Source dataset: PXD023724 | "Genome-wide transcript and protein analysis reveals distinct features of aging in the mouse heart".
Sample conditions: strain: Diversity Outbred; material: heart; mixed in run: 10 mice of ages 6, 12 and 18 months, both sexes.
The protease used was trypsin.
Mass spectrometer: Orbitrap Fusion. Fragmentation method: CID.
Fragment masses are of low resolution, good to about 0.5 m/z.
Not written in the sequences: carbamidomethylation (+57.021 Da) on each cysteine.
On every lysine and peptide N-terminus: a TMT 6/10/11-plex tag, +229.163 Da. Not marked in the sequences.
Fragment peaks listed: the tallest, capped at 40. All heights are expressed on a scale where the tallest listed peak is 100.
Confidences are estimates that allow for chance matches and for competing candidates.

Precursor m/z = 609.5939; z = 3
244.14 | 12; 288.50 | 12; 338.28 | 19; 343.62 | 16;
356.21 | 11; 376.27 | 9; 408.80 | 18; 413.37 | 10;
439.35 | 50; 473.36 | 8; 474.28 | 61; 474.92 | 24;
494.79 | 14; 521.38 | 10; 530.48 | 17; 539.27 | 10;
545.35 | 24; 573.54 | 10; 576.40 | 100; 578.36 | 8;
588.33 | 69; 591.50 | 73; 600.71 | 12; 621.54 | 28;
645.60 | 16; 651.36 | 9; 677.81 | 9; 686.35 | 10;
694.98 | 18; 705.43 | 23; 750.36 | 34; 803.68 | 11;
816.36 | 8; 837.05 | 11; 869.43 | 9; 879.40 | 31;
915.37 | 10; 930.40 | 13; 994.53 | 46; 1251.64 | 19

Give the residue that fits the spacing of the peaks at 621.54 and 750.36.
Taking the difference yields 128.82, in agreement with glutamate (E), residue mass 129.04.

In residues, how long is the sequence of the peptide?
12 amino acid residues.

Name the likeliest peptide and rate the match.
EDM(+15.99)EEDQEHTYR (confident)

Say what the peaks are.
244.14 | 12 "none"; 288.50 | 12 "none"; 338.28 | 19 "y2"; 343.62 | 16 "none";
356.21 | 11 "none"; 376.27 | 9 "none"; 408.80 | 18 "none"; 413.37 | 10 "none";
439.35 | 50 "y3"; 473.36 | 8 "none"; 474.28 | 61 "b2"; 474.92 | 24 "y7++";
494.79 | 14 "none"; 521.38 | 10 "none"; 530.48 | 17 "y8-H2O++"; 539.27 | 10 "y8++";
545.35 | 24 "none"; 573.54 | 10 "none"; 576.40 | 100 "y4"; 578.36 | 8 "none";
588.33 | 69 "none"; 591.50 | 73 "none"; 600.71 | 12 "none"; 621.54 | 28 "b3";
645.60 | 16 "none"; 651.36 | 9 "none"; 677.81 | 9 "none"; 686.35 | 10 "none";
694.98 | 18 "b9++"; 705.43 | 23 "y5"; 750.36 | 34 "b4"; 803.68 | 11 "none";
816.36 | 8 "none"; 837.05 | 11 "none"; 869.43 | 9 "none"; 879.40 | 31 "b5";
915.37 | 10 "none"; 930.40 | 13 "none"; 994.53 | 46 "b6"; 1251.64 | 19 "b8"

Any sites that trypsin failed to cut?
The peptide contains none.